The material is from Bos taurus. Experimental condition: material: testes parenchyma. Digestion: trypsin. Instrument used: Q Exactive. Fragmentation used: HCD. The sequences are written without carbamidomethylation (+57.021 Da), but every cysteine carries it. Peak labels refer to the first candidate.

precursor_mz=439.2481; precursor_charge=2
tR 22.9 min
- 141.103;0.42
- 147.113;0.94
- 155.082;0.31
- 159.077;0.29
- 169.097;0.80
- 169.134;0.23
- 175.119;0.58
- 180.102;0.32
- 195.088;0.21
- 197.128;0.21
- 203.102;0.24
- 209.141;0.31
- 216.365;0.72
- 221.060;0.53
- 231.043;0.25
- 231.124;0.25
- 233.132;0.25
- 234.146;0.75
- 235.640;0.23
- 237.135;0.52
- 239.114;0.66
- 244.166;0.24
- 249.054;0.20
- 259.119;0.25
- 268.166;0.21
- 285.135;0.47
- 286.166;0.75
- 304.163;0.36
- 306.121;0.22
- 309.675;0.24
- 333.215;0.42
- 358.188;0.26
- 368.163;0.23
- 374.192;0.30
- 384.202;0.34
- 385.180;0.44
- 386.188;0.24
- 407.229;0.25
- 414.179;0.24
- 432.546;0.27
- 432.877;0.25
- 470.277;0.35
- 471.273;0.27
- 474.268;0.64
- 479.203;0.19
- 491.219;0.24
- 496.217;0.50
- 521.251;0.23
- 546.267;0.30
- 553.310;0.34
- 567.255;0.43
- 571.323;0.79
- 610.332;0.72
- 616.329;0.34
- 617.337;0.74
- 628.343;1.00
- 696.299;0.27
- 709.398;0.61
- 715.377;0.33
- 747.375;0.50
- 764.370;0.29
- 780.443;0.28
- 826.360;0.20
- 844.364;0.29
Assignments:
141.103: a2
169.097: b2
175.119: y1
268.166: b3
553.310: y5
610.332: y6
709.398: y7
780.443: y8
Rank 1: PAVGPPPSR
Match probability: 0.99
Modifications: none; Calculated mass: 876.4818 Da; Mass error: -0.1 ppm; Backbone bonds with an ion: 5 of 8; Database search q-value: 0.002; Protein: Myosin light chain 6B (MYL6B, Q148H2); Residues: 25-33; Organism: Bos taurus